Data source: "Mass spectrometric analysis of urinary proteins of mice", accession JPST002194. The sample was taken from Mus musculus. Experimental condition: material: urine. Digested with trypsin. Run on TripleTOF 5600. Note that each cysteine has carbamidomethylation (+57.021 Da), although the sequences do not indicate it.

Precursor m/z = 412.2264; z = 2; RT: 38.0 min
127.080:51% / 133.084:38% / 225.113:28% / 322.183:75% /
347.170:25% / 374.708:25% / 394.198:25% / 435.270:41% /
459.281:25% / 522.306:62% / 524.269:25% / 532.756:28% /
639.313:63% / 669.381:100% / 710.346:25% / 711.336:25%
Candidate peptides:
- GPFSLFR	0.99
Modified residues: none
Chemical formula: C40H58N10O9
Calculated mass: 822.4388 Da
Mass error: -0.7 ppm
Intensity explained: 46%
Protein: Autophagy-related protein 9B (Atg9b, Q6EBV9)
Protein positions: 406-412
Neutral mass: 822.438 Da
Order not fixed by the main ion series: G1-P2, F6-R7
Peak annotations: y2 (322.183); y3 (435.270); y4 (522.306); y5 (669.381); y6-H2O^2 (374.708)